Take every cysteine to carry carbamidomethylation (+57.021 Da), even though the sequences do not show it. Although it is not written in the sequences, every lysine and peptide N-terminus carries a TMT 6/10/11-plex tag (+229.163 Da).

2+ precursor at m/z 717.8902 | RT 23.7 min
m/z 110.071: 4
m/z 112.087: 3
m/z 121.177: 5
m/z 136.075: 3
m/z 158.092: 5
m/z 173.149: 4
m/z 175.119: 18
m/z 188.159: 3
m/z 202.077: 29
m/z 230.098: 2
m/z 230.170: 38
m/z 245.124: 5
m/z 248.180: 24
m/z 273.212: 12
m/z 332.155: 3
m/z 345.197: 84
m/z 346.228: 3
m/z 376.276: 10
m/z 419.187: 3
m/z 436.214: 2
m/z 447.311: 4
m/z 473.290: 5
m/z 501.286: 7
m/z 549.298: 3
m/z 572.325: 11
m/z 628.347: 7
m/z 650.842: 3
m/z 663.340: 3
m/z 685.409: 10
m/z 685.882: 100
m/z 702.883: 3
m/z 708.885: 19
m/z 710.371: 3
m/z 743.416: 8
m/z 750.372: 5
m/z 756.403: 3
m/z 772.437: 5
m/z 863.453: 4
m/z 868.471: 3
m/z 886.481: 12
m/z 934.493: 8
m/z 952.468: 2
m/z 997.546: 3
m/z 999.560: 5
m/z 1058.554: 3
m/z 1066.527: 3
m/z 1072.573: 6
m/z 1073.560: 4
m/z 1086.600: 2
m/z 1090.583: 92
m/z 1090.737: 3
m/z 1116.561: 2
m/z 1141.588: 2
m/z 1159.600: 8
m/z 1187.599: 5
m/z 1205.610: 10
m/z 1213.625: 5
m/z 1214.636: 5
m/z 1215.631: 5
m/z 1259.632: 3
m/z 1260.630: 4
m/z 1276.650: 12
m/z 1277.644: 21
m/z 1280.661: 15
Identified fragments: immonium R-NH3 at 112.087, y1-NH3 at 158.092, y1 at 175.119, cleaved tag at 230.170, y2-NH3 at 245.124, y3-NH3 at 332.155, b1 at 345.197, y4-NH3 at 419.187, y4 at 436.214, a3 at 473.290, b3 at 501.286, y5 at 549.298, b4 at 572.325, y6 at 663.340, b5 at 685.409, parent-H2O^2 at 708.885, y7 at 750.372, b6 at 772.437, y8 at 863.453, b7-H2O at 868.471, b7 at 886.481, y9 at 934.493, b8 at 999.560, y11-H2O at 1072.573, y11-NH3 at 1073.560, b9 at 1086.600, y11 at 1090.583
Putative peptide: N(+0.98)GVAISNLSSSR (confidence 99%)
Mods: deamidation on N1 | Formula: C56[13C]4H104N17[15N]O22 | Calculated monoisotopic mass: 1433.7677 Da | Precursor error: -1.3 ppm | Cleavages seen: 9 of 11

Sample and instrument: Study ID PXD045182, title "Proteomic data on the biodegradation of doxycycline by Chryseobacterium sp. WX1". The origin of the sample is Chryseobacterium sp. P567. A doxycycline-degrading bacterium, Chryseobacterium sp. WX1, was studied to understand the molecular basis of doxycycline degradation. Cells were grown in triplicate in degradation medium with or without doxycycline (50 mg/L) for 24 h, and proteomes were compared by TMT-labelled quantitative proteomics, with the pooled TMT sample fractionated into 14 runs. Conditions of this sample: strain: WX1; material: cells; time: 24 h; medium: doxycycline degradation medium. The proteins underwent trypsin digestion. The peptide ions were fragmented by HCD; the mass spectrometer was Orbitrap Exploris 480.